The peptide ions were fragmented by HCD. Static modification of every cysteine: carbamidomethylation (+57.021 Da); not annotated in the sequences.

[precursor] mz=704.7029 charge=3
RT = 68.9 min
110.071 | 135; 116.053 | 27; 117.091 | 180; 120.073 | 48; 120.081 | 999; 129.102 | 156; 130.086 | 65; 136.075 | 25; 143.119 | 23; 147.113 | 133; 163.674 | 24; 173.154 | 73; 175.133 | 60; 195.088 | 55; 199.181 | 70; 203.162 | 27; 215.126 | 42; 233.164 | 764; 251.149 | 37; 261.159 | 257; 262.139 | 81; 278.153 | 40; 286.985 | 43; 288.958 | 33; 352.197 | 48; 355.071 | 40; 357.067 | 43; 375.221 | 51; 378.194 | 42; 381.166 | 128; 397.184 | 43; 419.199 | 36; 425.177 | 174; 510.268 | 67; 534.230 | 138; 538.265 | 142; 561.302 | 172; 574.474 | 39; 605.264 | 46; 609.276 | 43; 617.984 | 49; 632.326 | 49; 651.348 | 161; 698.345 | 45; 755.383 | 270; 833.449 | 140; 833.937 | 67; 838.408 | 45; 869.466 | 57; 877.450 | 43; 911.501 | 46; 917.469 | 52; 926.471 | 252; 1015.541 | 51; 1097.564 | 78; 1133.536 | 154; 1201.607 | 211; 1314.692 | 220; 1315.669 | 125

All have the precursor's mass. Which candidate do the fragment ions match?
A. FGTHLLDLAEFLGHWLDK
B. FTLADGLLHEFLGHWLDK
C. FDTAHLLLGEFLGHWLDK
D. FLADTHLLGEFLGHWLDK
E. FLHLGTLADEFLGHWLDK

Answer: D
b and y ions with a match: 8 for A, 8 for B, 11 for C, 14 for D and 10 for E.

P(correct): 0.99
Matched peaks:
imm F: 120.081
a2: 233.164
y6: 755.383
b2: 261.159
y16++: 926.471
y11: 1314.692
y10: 1201.607
int. ADTH: 425.177
y4: 561.302
y1-H2O: 129.102
y14++: 833.449
imm H: 110.071
y1: 147.113
int. GHW: 381.166
y2: 262.139
b10: 1097.564
y1-NH3: 130.086
int. GH: 195.088
y16-H2O++: 917.469
y8: 1015.541
y3: 375.221
y16+++: 617.984
int. THL: 352.197
b8: 911.501
y6++: 378.194
int. HL: 251.149